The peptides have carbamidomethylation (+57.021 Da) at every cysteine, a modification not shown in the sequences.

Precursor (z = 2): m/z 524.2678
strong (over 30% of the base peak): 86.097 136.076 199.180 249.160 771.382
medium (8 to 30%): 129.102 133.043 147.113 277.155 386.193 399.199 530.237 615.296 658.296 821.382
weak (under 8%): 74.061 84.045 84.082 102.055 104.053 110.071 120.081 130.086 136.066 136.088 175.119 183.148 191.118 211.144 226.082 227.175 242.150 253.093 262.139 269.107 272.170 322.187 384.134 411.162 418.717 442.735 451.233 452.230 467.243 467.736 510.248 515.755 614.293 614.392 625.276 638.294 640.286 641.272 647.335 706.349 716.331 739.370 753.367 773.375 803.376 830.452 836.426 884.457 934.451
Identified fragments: [(147.11, "y1"), (262.14, "y2"), (399.20, "y3"), (530.24, "y4"), (658.30, "y5"), (771.38, "y6"), (386.19, "y6^2"), (884.46, "y7"), (442.74, "y7^2"), (277.16, "b2"), (129.10, "y1-H2O"), (130.09, "y1-NH3"), (640.29, "y5-H2O"), (641.27, "y5-NH3"), (753.37, "y6-H2O"), (249.16, "a2"), (515.76, "p-NH3^2"), (199.18, "int. II-CO"), (227.18, "int. II"), (242.15, "int. IQ"), (253.09, "int. HD"), (269.11, "int. MH"), (384.13, "int. MHD"), (510.25, "int. IQMH"), (84.05, "imm Q-NH3"), (84.08, "imm K-NH3"), (86.10, "imm L/I"), (104.05, "imm M"), (110.07, "imm H"), (136.08, "imm Y")]
Putative IDs:
1. YIIQMHDK - firm, 99%
Formula: C47H74N12O13S; Calculated mass: 1046.5219 Da; Backbone bonds with an ion: 7 of 7; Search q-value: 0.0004; Protein: non-specific serine/threonine protein kinase (PSYICH_LOCUS4557, A0A9P0CR31); Observed mass: 1046.521 Da; Order not fixed by the main ion series: none

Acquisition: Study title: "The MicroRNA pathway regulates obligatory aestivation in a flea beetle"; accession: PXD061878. The sample is from Psylliodes chrysocephalus. Recorded for this sample: material: whole body, adult females (pool of 4). The proteins were cleaved with trypsin. The peptide ions were fragmented by HCD; the mass spectrometer was Q Exactive.